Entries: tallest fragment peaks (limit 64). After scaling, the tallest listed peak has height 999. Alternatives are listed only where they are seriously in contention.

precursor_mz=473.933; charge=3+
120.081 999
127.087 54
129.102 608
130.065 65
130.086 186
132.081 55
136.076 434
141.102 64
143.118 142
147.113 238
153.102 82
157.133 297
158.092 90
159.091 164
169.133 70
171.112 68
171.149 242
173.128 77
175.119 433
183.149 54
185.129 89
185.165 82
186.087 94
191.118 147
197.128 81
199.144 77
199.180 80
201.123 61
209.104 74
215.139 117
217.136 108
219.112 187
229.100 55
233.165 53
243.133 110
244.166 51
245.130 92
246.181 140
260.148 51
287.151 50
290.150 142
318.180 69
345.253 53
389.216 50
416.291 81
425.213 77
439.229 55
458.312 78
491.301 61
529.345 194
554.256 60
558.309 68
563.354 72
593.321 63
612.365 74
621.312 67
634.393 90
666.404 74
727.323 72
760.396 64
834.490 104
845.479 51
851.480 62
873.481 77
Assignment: LKGQMPMAFAVVK (confidence 0.99)
Formula: C65H110N16O15S2; Monoisotopic mass: 1418.7778 Da; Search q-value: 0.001; Residues the ladder does not order: L1-M5, P6-M7
Assignments: {"120.081": "immonium F", "129.102": "y1-H2O", "130.086": "y1-NH3", "141.102": "b3-H2O^2", "147.113": "y1", "173.128": "y3^2", "246.181": "y2", "290.150": "AFA internal", "318.180": "FAV internal", "345.253": "y3", "389.216": "AFAV internal", "416.291": "y4", "558.309": "b5", "563.354": "y5", "634.393": "y6"}

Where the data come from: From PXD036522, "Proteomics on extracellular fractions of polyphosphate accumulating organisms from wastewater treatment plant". Experimental condition: organism: polyphosphate accumulating organism enrichment (Ca. Accumulibacter, Dechloromonas); material: extracellular polymeric substances of enrichment biomass; treatment: 13C-acetate labelling; medium: mineral medium with acetate and yeast extract; setting: anaerobic-aerobic sequencing batch reactor, end of aerobic phase; extract: alkaline EPS extraction (0.1 M NaOH, 80 °C). Proteins were subjected to digestion with trypsin. Acquisition details: instrument Q Exactive, fragmentation HCD.